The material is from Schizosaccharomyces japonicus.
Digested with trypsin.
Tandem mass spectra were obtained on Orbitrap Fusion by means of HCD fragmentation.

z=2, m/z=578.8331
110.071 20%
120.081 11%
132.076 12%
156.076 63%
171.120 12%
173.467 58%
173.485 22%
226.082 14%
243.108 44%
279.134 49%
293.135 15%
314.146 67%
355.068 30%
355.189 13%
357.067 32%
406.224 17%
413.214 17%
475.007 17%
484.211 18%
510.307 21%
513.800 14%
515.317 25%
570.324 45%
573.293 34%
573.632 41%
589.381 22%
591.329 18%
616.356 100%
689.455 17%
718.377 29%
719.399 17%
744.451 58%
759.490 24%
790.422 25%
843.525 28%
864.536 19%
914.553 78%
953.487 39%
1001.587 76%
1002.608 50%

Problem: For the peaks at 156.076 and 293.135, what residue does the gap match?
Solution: The gap comes to 137.059. The residue that fits is histidine (H), residue mass 137.059.

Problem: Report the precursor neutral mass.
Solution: 1155.652 Da. Working: subtract the proton mass 1.00728 from the m/z, then multiply by 2.

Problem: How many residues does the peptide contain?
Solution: 10 residues in total.

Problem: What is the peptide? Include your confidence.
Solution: NQAVKPLLHH [0.99]

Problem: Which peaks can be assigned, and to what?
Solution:
156.076 y1
293.135 y2
406.224 y3
616.356 y5
744.451 y6
843.525 y7
914.553 y8
243.108 b2
314.146 b3
413.214 b4
864.536 b8
1001.587 b9
226.082 b2-NH3
570.324 parent-NH3++
110.071 H immonium

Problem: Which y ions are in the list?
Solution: y1, y2, y3, y5, y6, y7 and y8.

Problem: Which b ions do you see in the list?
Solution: b2, b3, b4, b8 and b9.